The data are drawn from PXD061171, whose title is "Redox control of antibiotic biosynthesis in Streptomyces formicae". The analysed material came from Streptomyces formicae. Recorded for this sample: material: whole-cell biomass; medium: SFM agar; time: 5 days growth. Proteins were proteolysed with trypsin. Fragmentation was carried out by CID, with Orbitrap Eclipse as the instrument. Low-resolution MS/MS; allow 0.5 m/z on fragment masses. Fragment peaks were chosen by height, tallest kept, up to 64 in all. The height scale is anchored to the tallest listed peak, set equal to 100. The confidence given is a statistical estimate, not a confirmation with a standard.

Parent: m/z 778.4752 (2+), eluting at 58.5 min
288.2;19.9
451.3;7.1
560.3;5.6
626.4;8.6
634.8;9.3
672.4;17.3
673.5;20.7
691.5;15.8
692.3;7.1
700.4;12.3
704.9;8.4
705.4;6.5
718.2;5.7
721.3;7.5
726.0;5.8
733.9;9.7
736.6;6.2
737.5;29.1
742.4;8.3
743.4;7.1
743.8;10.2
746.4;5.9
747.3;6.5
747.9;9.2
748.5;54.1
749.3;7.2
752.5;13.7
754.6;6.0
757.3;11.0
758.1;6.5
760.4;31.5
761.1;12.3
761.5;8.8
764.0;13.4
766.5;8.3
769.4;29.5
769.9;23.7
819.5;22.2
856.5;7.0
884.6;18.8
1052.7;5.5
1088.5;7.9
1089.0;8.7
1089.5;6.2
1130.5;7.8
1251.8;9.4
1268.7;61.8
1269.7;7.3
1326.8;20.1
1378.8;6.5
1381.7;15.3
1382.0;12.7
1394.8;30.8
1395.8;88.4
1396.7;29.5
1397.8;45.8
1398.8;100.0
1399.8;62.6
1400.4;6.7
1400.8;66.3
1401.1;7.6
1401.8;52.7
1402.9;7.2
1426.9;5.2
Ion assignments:
- 288.2: y2 +LR
- 672.4: y6
- 819.5: y7 +F
- 737.5: b1 +(tmtpro)-K(tmtpro)
- 884.6: b2 +F
- 1052.7: b4 +PA
- 1268.7: b6 +SE
- 691.5: b7++ +L
- 1251.8: b6-NH3
- 856.5: a2
- 769.4: precursor-H2O++
- 1269.7: b6 M+1
Proposed peptide: (tmtpro)-K(tmtpro)FPASELR, 95%
Formula: C59[13C]14H120N14[15N]4O18 | Calculated mass: 1554.9379 Da | Share of listed intensity explained: 20% | Backbone bonds with an ion: 5 of 7 | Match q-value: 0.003 | Source protein: Aspartate-semialdehyde dehydrogenase (asd, A0A291Q8I2) | Residues the ladder does not order: P3-A4, S5-E6